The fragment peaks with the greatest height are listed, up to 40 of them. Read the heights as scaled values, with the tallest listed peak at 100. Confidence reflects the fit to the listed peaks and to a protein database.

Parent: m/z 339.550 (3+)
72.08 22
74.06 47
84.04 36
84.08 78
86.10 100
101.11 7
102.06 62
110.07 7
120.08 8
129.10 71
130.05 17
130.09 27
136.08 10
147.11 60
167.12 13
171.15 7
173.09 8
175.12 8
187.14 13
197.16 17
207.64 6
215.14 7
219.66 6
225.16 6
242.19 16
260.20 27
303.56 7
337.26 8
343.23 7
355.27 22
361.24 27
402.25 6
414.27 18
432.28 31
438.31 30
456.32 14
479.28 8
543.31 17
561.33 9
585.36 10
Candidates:
- KLLTEATLK (0.99)
PTMs: none
Molecular formula: C46H85N11O14
Monoisotopic mass: 1015.6277 Da
Share of listed intensity explained: 86%
Bond coverage: 7 of 8
Protein: Phenylalanine--tRNA ligase alpha subunit (FARSA, A7MBD4)
Observed mass: 1015.628 Da
Residues the ladder does not order: K1-L2
Marked peaks: 86.10: imm L/I | 84.08: imm K-NH3 | 129.10: y1-H2O | 102.06: imm E | 147.11: y1 | 74.06: y1^2+ | 84.04: imm E-H2O | 432.28: y4 | 438.31: b4-H2O | 260.20: y2 | 361.24: y3 | 130.09: y1-NH3 | 355.27: b3 | 414.27: y4-H2O | 543.31: y5-H2O | 242.19: b2 | 456.32: b4 | 187.14: internal-LT-CO | 585.36: b5 | 561.33: y5 | 173.09: internal-AT | 337.26: b3-H2O | 101.11: a1 | 215.14: internal-LT | 343.23: y3-H2O | 219.66: b4-H2O^2+ | 207.64: y4-H2O^2+ | 225.16: b2-NH3

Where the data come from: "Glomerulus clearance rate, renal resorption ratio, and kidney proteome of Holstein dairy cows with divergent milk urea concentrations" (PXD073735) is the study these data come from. Sample from Bos taurus. Conditions of this sample: strain: German Holstein; material: kidney cortex and medulla; medium: total mixed ration, 15% crude protein. The protease here was trypsin. Note that the instrument was Q Exactive HF.